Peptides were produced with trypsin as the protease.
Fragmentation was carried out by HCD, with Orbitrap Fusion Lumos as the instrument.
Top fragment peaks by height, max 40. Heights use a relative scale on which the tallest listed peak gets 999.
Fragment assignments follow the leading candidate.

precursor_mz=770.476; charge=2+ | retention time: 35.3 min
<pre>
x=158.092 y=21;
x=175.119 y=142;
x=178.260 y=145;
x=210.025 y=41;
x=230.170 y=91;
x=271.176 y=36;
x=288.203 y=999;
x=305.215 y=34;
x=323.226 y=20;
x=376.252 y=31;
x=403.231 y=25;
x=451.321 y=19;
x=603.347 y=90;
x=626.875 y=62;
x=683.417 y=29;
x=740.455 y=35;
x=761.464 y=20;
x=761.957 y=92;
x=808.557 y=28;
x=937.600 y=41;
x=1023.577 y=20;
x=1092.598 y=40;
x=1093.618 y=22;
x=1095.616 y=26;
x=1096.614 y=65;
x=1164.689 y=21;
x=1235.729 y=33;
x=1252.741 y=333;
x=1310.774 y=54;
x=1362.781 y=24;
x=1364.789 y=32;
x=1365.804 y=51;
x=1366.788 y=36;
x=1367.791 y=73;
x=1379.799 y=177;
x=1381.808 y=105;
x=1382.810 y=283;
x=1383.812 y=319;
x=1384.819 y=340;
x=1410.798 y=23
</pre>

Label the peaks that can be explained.
175.119 -> y1 | 288.203 -> y2 | 403.231 -> y3 | 603.347 -> y5 | 1164.689 -> y7 | 376.252 -> b1 | 808.557 -> b2 | 937.600 -> b3 | 1252.741 -> b6 | 626.875 -> b6^2+ | 683.417 -> b7^2+ | 158.092 -> y1-17 | 271.176 -> y2-17 | 761.464 -> prec-18^2+ | 761.957 -> prec-17^2+ | 305.215 -> intact tag

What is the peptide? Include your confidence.
(tmtpro)-AK(tmtpro)ESLDLR (high)

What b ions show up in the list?
b1, b2, b3, b6 and b7.

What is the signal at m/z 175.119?
The signal at m/z 175.119 is annotated y1: the last residue (R), charge 1+.

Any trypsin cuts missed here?
Cleavage did not occur after K2; the total is 1.